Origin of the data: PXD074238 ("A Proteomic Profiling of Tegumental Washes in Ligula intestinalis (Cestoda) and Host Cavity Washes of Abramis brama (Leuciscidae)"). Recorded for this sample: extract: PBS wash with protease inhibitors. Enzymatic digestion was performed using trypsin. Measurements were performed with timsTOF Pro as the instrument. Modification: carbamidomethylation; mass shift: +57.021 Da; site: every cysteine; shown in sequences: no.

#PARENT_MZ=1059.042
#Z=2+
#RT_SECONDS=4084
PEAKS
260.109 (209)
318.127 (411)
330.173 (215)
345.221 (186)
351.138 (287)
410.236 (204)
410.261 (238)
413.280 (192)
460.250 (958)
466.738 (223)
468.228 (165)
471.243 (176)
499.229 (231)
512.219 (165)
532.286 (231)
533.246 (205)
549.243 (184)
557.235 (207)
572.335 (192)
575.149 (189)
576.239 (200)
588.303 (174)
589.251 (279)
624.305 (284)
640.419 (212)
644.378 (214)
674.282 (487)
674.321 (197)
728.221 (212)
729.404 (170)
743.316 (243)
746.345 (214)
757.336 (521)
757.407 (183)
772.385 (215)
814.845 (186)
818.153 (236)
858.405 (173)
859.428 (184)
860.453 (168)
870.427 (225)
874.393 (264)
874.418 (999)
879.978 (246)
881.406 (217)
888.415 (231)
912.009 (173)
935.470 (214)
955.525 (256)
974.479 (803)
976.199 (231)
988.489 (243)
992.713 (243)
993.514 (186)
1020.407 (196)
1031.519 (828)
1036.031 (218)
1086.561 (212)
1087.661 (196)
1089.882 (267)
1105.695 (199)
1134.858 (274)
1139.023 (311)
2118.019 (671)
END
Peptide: VAGMWESLLVGDNTALN[+0.9840]GIR (0.25)
Neutral mass: 2116.069 Da
Labelled peaks: 345.221 y3 | 460.250 y4 | 644.378 y6 | 743.316 b7-H2O | 874.418 b8 | 974.479 y9 | 1031.519 y10 | 1086.561 b10